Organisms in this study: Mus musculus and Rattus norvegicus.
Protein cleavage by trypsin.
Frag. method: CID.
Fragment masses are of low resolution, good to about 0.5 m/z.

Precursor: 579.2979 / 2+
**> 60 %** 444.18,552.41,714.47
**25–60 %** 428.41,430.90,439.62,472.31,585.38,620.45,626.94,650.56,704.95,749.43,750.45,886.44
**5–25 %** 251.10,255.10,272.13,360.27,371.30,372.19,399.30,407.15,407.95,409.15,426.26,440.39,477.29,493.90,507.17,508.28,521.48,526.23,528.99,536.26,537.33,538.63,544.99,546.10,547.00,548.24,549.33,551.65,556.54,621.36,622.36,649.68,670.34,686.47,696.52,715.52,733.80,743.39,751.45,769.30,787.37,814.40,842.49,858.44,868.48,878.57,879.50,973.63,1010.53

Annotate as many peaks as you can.
272.13 y2, 371.30 y3, 472.31 y4, 585.38 y5, 714.47 y6, 973.63 y9, 444.18 b4, 686.47 b6, 787.37 b7, 886.44 b8, 426.26 b4-H2O, 769.30 b7-H2O, 868.48 b8-H2O, 715.52 y6 isotope

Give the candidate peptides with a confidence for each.
[Formyl]-RGSDELTVPR (probable, 85%)